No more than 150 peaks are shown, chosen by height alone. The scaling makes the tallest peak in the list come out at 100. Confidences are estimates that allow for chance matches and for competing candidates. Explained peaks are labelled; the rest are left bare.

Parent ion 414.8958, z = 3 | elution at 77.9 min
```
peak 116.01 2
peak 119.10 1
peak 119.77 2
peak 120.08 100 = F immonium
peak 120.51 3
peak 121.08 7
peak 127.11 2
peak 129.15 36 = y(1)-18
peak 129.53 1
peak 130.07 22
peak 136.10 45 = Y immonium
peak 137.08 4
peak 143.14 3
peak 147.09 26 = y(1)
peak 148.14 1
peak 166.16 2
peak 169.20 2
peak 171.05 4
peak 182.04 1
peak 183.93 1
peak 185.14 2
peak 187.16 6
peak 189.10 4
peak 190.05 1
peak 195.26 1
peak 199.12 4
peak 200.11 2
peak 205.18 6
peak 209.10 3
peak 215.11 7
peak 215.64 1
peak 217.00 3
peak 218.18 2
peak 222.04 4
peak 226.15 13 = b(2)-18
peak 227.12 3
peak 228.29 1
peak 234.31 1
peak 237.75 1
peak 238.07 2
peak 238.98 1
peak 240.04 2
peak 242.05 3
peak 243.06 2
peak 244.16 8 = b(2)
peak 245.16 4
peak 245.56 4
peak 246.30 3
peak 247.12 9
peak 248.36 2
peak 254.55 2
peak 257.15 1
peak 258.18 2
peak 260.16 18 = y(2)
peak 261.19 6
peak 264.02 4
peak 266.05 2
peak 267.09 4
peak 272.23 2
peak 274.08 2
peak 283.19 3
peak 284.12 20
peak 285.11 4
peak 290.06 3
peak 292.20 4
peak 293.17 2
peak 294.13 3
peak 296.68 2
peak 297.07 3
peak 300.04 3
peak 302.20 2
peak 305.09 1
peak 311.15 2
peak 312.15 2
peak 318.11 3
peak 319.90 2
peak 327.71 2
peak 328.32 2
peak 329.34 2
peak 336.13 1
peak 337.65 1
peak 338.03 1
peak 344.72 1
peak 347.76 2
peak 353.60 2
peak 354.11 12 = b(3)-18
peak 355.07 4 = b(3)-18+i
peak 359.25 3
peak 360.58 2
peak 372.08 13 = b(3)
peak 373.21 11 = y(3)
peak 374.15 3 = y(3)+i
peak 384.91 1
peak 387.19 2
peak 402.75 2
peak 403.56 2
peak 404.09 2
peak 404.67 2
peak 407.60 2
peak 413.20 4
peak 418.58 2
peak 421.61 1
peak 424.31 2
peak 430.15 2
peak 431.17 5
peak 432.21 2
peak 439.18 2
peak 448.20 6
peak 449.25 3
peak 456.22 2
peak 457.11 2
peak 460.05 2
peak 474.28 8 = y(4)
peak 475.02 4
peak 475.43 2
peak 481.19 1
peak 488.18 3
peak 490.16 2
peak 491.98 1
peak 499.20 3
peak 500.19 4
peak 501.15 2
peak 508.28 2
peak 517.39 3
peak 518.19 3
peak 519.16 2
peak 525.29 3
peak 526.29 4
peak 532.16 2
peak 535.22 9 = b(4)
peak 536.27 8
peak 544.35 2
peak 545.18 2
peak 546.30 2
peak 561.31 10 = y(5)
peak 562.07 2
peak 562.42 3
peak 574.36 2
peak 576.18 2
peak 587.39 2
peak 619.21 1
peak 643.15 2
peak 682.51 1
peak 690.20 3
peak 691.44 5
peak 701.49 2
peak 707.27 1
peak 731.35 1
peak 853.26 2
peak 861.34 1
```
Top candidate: DKQYFSTLIK (confidence 0.99)
Theoretical neutral mass: 1241.6656 Da | Mass error: -0.0 ppm | Matched intensity: 45% | Backbone bonds with an ion: 8 of 9 | Protein: Chitinase-3-like protein 1 (Chi3l1, Q61362) | Location: 155-164 | Species: Mus musculus | Observed mass: 1241.666 Da | Order not fixed by the main ion series: D1-K2

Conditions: The origin of the sample is Mus musculus. The protease used was trypsin. Fragment tolerance: 0.5 m/z.